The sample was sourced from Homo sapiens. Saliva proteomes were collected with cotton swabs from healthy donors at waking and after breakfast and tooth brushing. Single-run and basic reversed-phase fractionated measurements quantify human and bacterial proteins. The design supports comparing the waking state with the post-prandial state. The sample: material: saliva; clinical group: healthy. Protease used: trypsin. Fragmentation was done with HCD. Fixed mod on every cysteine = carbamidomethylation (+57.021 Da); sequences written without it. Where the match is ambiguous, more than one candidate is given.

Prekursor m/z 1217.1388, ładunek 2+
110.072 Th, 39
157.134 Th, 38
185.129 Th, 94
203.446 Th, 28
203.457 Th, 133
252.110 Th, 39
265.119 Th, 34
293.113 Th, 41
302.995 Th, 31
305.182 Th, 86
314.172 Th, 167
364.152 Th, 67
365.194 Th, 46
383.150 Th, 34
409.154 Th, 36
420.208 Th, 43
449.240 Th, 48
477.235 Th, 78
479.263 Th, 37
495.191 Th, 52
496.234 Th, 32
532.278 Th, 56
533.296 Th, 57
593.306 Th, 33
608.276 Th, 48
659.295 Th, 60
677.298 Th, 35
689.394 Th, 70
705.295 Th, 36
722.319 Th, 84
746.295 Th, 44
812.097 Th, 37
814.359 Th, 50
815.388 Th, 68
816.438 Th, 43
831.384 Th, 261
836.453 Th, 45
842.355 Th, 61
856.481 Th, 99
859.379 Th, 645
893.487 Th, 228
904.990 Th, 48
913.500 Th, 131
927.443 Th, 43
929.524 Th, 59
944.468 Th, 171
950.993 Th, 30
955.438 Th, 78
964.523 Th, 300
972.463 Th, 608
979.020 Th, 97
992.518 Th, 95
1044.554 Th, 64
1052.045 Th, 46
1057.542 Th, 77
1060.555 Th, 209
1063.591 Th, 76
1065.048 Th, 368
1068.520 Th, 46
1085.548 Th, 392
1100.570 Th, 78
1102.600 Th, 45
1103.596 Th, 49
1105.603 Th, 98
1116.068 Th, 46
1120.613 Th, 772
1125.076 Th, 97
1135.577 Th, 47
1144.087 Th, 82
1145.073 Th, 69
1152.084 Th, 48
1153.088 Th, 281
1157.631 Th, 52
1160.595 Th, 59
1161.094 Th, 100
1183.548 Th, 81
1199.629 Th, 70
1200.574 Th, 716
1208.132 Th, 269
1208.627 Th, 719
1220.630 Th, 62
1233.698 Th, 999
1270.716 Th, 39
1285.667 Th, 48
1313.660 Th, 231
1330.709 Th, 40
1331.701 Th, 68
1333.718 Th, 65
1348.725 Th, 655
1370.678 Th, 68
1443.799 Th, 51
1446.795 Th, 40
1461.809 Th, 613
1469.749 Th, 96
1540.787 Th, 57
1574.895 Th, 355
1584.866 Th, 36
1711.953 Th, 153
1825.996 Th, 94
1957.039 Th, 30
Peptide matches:
- IAEYMNHLIDIGVAGFRIDASK (0.50)
- IAEYMNHLIDIGVAGFRLDASK (0.50)
These differ only by I and L, which have the same mass.
Ions assigned (top candidate):
110.072: H immonium
157.134: a2
185.129: b2
252.110: internal NH
265.119: internal EY-CO
293.113: internal EY
305.182: y3
314.172: b3
364.152: internal AEY
365.194: internal NHL
383.150: internal MNH
409.154: internal YMN
420.208: y4
449.240: a4
477.235: b4
479.263: internal HLID
495.191: internal AEYM
496.234: internal MNHL
533.296: y5
608.276: b5
689.394: y6
705.295: b6-NH3
722.319: b6
831.384: a7
842.355: b7-NH3
856.481: y16++
859.379: b7
893.487: y8
904.990: y17-NH3++
913.500: y17++
944.468: a8
950.993: b17++
955.438: b8-NH3
964.523: y9
972.463: b8
979.020: y18++
1052.045: y19-NH3++
1060.555: y19++
1063.591: y10
1065.048: b19++
1068.520: b9-NH3
1085.548: b9
1100.570: b20++
1102.600: y11-H2O
1103.596: y11-NH3
1116.068: y20-H2O++
1120.613: y11
1125.076: y20++
1135.577: b21-NH3++
1144.087: b21++
1152.084: y21-NH3++
1160.595: y21++
1161.094: y21++ iso1
1183.548: b10-NH3
1200.574: b10
1208.132: precursor-H2O++
1208.627: precursor-NH3++
1233.698: y12
1285.667: a11
1313.660: b11
1330.709: y13-H2O
1331.701: y13-NH3
1348.725: y13
1370.678: b12
1443.799: y14-H2O
1461.809: y14
1469.749: b13
1540.787: b14
1574.895: y15
1711.953: y16
1825.996: y17
1957.039: y18